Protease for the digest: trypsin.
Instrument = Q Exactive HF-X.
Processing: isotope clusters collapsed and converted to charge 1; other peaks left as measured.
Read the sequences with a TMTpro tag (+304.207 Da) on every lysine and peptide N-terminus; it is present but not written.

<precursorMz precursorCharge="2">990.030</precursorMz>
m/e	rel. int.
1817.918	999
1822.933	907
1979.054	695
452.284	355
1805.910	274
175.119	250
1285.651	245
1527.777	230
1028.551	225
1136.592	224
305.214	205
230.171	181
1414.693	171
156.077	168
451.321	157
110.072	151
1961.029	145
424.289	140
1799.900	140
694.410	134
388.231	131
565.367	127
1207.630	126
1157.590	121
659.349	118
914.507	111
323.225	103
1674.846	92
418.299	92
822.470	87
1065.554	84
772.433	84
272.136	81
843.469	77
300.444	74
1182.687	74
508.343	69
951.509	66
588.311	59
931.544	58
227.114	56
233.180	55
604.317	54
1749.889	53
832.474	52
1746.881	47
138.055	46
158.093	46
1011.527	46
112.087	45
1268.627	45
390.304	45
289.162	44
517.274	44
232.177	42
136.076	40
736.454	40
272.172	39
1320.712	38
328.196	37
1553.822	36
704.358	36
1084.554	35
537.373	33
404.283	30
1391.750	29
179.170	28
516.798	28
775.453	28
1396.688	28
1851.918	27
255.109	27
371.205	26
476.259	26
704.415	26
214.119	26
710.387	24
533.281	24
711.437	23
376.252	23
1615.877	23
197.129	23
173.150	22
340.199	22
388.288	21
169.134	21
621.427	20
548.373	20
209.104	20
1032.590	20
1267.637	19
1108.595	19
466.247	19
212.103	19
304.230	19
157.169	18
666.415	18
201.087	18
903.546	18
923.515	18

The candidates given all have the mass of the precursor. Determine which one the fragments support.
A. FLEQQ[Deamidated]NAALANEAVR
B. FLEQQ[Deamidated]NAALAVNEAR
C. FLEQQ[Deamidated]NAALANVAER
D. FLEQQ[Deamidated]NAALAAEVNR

D
Tally of matched b and y ions: 21 for A, 21 for B, 21 for C and 24 for D.

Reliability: 0.99
Annotation: 1979.054 precursor; 452.284 b1; 175.119 y1; 1285.651 y12; 1527.777 y14; 1028.551 y10; 1136.592 b7; 305.214 whole tag; 1414.693 y13; 424.289 a1; 694.410 b3; 388.231 y3; 565.367 b2; 1207.630 b8; 1157.590 y11; 659.349 y6; 914.507 y9; 822.470 b4; 1065.554 b6; 772.433 y7; 272.136 y2-NH3; 843.469 y8; 951.509 b5; 588.311 y5; 158.093 y1-NH3; 1011.527 y10-NH3; 112.087 imm(R-NH3); 1268.627 y12-NH3; 289.162 y2; 517.274 y4; 1320.712 b9; 537.373 a2; 1391.750 b10; 1396.688 y13-H2O; 371.205 y3-NH3; 1267.637 y12-H2O; 1108.595 a7; 666.415 a3; 923.515 a5